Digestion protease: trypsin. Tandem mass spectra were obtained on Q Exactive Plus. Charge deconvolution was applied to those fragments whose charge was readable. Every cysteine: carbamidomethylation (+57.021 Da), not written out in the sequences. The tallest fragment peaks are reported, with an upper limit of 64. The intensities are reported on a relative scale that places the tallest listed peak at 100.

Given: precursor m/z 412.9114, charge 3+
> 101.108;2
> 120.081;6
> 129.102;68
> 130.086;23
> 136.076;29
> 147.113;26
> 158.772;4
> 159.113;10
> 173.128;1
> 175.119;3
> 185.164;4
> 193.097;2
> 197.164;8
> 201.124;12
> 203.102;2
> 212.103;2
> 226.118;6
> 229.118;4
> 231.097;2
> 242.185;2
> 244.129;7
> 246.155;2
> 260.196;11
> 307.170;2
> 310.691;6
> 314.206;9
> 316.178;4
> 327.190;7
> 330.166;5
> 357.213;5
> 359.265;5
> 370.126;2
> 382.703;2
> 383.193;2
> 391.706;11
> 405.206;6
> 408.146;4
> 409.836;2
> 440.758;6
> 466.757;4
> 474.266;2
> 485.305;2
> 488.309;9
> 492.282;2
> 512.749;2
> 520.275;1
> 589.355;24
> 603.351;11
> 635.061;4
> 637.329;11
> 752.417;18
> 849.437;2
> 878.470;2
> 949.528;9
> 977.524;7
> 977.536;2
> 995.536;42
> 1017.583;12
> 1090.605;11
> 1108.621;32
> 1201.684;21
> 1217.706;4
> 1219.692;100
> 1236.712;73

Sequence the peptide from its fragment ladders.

Precursor m/z 412.9114 at 3+ works out to 1235.712 Da neutral mass.

Reading from the C-terminal end, the y series starts at water plus a proton (19.018):
y1 147.113: +128.095 = K
y2 260.196: +113.083 = L/I
y3 359.265: +99.069 = V
y4 488.309: +129.044 = E
y5 589.355: +101.046 = T
y6 752.417: +163.062 = Y
y8 995.536: +243.119 = a gap (could be D + K, or G + W, or R + S, in either order)
y9 1108.621: +113.085 = L/I
Last y -> MH+ (whole peptide): 128.10 = K

Reading from the N-terminal end, the b series starts at a proton (1.007):
b2 242.185: +241.178 = a gap (could be K + L/I, in either order)
b3 357.213: +115.028 = D
b4 485.305: +128.092 = K
b 878.470: +393.165 = an open gap
b 977.536: +99.066 = V
b 1090.605: +113.069 = L/I
From: last b ion; to: whole peptide (MH+ - H2O); difference: 128.10 = K

Match = KIDKYTEVLK, mass (calc.) = 1235.713 Da. Caveat: nothing in these steps tells L from I.

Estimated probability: 0.99
Fragment matches: 101.108 [a1], 129.102 [y1-H2O], 130.086 [y1-NH3], 136.076 [immonium Y], 147.113 [y1], 242.185 [b2], 260.196 [y2], 316.178 [b5-NH3++], 330.166 [internal TEV], 357.213 [b3], 359.265 [y3], 440.758 [y7++], 485.305 [b4], 488.309 [y4], 520.275 [internal IDKY], 589.355 [y5], 752.417 [y6], 878.470 [b7], 949.528 [a8], 977.536 [b8], 995.536 [y8], 1090.605 [b9], 1108.621 [y9], 1236.712 [precursor]